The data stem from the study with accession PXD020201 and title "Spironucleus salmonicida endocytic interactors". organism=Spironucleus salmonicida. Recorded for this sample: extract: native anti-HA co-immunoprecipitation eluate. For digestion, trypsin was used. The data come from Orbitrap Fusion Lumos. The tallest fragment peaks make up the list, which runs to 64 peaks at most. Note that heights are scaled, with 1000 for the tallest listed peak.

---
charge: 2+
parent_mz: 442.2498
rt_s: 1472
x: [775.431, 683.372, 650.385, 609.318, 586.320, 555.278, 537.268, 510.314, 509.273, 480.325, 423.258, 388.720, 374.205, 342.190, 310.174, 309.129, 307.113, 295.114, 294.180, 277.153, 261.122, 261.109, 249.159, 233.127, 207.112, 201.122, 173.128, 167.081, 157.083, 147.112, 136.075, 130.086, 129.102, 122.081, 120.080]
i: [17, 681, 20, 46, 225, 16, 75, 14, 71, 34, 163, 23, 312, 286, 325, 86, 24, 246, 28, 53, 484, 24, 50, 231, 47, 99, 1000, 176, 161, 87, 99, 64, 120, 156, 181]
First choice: SLPYIYK
ID confidence: very high, 98%
Alternatives: none close
PTMs: none | Calculated monoisotopic mass: 882.4851 Da | Cleavages seen: 5 of 6 | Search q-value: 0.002 | Protein: Uncharacterized protein (SS50377_14229, V6LLU0) | Taxon: Spironucleus salmonicida | Measured neutral mass: 882.485 Da | Residues the ladder does not order: S1-L2
Fragment ions: 129.10 [y1-H2O] | 130.09 [y1-NH3] | 136.08 [Imm-Y] | 147.11 [y1] | 173.13 [a2] | 201.12 [b2] | 233.13 [int(PY-CO)] | 249.16 [int(YI-CO)] | 261.12 [int(PY)] | 277.15 [int(YI)] | 310.17 [y2] | 342.19 [y5 2+] | 374.21 [int(LPY)] | 423.26 [y3] | 537.27 [int(PYIY)] | 586.32 [y4] | 683.37 [y5]